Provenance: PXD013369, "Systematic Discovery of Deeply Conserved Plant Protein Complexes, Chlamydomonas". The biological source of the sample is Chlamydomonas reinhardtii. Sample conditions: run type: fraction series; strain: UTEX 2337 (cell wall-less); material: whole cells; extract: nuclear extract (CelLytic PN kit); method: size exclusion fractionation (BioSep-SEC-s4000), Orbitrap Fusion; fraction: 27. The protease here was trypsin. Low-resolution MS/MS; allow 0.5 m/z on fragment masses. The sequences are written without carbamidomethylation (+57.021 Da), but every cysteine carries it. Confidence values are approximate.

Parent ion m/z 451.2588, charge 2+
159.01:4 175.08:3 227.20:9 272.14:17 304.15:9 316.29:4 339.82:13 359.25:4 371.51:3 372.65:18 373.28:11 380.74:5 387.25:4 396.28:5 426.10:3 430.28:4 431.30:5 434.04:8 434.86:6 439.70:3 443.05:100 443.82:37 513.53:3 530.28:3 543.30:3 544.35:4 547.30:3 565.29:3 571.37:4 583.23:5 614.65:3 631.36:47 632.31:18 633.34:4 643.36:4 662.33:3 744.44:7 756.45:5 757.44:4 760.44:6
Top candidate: AASELAALR
Confidence: 95%
Mods: none
Theoretical neutral mass: 900.5029 Da
Mass error: +0.2 ppm
Share of listed intensity explained: 6%
Backbone bonds with an ion: 3 of 8
Protein: Uncharacterized protein (CHLRE_06g255100v5, A0A2K3DMB8)
Taxon: Chlamydomonas reinhardtii
Stretches of unproven order: A1-E4, A6-L8
Assigned peaks:
mz,ion
175.08,y1
272.14,y5 2+
430.28,y4